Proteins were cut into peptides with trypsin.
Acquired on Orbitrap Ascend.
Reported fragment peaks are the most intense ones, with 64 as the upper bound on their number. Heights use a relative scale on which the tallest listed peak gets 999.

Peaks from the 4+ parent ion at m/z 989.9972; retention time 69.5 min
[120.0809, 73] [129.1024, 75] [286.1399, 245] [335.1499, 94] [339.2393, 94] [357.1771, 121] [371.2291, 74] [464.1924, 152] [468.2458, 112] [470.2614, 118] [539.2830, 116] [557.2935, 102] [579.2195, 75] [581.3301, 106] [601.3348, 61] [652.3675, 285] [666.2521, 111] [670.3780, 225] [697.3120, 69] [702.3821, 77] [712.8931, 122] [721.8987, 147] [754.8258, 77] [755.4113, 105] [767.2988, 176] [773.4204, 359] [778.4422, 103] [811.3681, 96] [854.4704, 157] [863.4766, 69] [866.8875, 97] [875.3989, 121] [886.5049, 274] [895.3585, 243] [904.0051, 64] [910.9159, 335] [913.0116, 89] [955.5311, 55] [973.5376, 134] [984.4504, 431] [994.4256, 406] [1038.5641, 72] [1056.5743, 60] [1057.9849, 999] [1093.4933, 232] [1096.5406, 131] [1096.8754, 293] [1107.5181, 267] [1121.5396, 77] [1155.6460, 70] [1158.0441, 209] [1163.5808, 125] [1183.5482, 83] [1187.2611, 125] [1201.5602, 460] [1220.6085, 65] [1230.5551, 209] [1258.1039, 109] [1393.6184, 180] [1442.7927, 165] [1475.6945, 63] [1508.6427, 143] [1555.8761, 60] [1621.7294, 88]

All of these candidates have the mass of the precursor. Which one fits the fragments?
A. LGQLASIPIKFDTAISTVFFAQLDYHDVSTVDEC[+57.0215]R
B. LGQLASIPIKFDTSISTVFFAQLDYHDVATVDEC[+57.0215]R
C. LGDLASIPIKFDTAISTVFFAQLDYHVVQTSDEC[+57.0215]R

Answer: C

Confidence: 0.98
Identified fragments: 120.0809 [immonium F] | 286.1399 [b3] | 335.1499 [y2] | 339.2393 [int PIK] | 357.1771 [int QLD] | 464.1924 [y3] | 470.2614 [b5] | 539.2830 [b6-H2O] | 557.2935 [b6] | 579.2195 [y4] | 601.3348 [int PIKFD] | 652.3675 [b7-H2O] | 666.2521 [y5] | 670.3780 [b7] | 697.3120 [y11++] | 702.3821 [int PIKFDT] | 712.8931 [b14-H2O++] | 721.8987 [b14++] | 754.8258 [y12++] | 767.2988 [y6] | 778.4422 [b15++] | 811.3681 [y13++] | 863.4766 [b17-H2O++] | 866.8875 [y14-NH3++] | 875.3989 [y14++] | 895.3585 [y7] | 910.9159 [y15++] | 913.0116 [b18-H2O++] | 984.4504 [y16++] | 994.4256 [y8] | 1057.9849 [y17++] | 1093.4933 [y9] | 1096.5406 [y28+++] | 1096.8754 [y28+++ iso1] | 1107.5181 [y18++] | 1158.0441 [y19++] | 1201.5602 [y20++] | 1230.5551 [y10] | 1258.1039 [y21++] | 1393.6184 [y11] | 1442.7927 [b14] | 1508.6427 [y12] | 1555.8761 [b15] | 1621.7294 [y13]